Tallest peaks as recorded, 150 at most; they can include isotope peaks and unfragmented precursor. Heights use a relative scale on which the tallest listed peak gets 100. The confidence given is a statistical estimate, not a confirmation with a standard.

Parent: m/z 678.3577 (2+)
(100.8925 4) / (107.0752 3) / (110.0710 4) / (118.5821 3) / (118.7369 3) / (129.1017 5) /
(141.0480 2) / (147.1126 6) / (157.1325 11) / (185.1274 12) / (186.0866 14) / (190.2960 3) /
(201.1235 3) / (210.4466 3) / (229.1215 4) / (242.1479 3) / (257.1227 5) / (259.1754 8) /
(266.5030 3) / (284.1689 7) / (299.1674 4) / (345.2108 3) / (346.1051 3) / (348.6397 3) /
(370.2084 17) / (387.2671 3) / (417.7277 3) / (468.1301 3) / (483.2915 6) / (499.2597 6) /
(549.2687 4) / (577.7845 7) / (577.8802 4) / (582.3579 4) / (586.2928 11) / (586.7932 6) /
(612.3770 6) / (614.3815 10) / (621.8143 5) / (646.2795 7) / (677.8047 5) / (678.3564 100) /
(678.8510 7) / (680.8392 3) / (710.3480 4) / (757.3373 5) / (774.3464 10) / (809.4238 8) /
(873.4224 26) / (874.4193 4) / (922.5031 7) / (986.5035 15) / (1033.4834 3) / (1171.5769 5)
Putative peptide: LAGQIVQM(ox)SQHK (confident, 99%)
Modified residues: oxidation on M8
Formula: C57H98N18O18S
Mass error: -1.4 ppm
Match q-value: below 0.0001
Identified fragments:
mz,ion
110.07,imm(H)
129.10,y1-H2O
147.11,y1
157.13,a2
185.13,b2
186.09,internal GQ
242.15,b3
257.12,internal AGQ
284.17,y2
299.17,internal GQI
370.21,b4
483.29,b5
499.26,y4
549.27,y9-NH3^2
577.78,y10-NH3^2
582.36,b6
586.29,y10^2
586.79,y10^2 M+1
621.81,y11^2
678.36,precursor^2
757.34,y6-NH3
774.35,y6
809.42,y7-CH4SO
873.42,y7
874.42,y7 M+1
922.50,y8-CH4SO
986.50,y8
1171.58,y10

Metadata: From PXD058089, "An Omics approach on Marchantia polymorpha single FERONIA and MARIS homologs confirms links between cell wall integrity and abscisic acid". The sample was obtained from Marchantia polymorpha. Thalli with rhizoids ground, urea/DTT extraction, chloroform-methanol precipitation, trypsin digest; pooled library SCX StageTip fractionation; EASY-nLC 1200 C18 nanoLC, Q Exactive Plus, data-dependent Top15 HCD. Conditions of this sample: run type: fraction series; material: thallus with rhizoids; pooled conditions: Tak-1, Tak-2, Mpfer-1, Mpmri-1; extract: strong cation exchange fractionation; fraction: SCX fraction 8. Digestion enzyme: trypsin. Setup: Q Exactive Plus, HCD.